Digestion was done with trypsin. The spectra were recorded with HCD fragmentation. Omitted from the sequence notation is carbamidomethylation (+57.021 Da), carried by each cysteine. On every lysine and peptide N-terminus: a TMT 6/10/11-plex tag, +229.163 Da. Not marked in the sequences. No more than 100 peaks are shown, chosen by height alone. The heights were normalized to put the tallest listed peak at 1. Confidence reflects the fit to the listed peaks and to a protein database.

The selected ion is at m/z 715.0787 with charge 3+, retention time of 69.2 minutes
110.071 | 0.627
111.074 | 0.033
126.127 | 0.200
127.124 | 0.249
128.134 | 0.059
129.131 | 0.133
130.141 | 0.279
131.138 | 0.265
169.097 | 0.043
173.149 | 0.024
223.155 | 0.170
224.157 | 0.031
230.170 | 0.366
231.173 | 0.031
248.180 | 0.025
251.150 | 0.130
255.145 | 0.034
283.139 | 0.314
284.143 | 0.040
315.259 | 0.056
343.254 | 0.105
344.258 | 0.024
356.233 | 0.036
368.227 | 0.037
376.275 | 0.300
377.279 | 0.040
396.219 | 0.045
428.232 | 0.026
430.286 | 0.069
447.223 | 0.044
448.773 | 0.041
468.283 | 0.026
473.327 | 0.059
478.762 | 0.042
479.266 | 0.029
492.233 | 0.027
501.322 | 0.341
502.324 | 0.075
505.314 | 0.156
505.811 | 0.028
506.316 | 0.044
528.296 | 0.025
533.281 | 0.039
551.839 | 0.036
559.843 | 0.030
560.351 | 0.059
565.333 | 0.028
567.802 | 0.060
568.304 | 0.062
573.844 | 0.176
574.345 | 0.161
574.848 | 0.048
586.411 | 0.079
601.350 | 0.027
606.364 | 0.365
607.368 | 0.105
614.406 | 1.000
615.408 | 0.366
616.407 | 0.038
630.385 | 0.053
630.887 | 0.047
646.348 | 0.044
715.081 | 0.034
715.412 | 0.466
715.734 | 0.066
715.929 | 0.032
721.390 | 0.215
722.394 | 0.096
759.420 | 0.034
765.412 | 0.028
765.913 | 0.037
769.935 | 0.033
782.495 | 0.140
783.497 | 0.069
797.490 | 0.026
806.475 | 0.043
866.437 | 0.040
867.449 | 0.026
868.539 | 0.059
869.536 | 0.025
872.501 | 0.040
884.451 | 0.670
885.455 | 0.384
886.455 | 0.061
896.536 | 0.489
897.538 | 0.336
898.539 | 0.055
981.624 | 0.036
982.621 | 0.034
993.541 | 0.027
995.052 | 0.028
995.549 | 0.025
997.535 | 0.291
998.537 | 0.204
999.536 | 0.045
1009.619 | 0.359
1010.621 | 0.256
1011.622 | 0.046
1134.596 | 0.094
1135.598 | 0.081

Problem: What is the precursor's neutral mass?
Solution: It is 2142.214 Da, since (m/z − 1.00728) × 3 gives that value.

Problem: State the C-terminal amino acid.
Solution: K, that is, lysine.

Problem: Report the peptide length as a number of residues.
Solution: 15 residues in total.

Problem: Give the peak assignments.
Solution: y1 +K 376.275, y2 +E 505.314, y3 +T 606.364, y4 +D 721.390, y5 +Y 884.451, y6 +I 997.535, y7 +H 1134.596, y7++ 567.802, y11++ 765.412, b1 +I 343.254, b2 +S 430.286, b3 +A 501.322, b4 +I 614.406, b6 +PA 782.495, b7 +N 896.536, b8 +I 1009.619, b9++ +H 573.844, b10++ +I 630.385, y5-H2O 866.437, b9-NH3++ 565.333, a1 315.259, a3 473.327, a4 586.411, a7 868.539, a8 981.624, internal PA 169.097, internal IH-CO 223.155, internal IH 251.150, internal PAN 283.139, internal PANIH 533.281, Imm-H 110.071, tag ion 230.170, reporter ion 126.127, reporter ion 127.124, reporter ion 128.134, reporter ion 129.131, reporter ion 130.141, reporter ion 131.138, Imm-H isotope 111.074, internal IH-CO isotope 224.157, tag ion isotope 231.173, internal PAN isotope 284.143, b1 isotope 344.258, y1 isotope 377.279, b3 isotope 502.324, y2 isotope 506.316, y7++ isotope 568.304, b9++ isotope 574.345, b9++ 2nd isotope 574.848, y3 isotope 607.368, b4 isotope 615.408, b4 2nd isotope 616.407, b10++ isotope 630.887, y4 isotope 722.394, y11++ isotope 765.913, b6 isotope 783.497, a7 isotope 869.536, y5 isotope 885.455, y5 2nd isotope 886.455, b7 isotope 897.538, b7 2nd isotope 898.539, a8 isotope 982.621, y6 isotope 998.537, y6 2nd isotope 999.536, b8 isotope 1010.621, b8 2nd isotope 1011.622, y7 isotope 1135.598

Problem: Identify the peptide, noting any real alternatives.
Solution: {"ISAIPANIHIYDTEK": "very high, 99%"}

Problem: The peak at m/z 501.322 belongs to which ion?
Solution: The ion observed at m/z 501.322 is b3. It represents the first 3 residues (ISA), charge 1+.

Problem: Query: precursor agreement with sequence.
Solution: Theory gives m/z 715.0770; the error is then +2.4 ppm.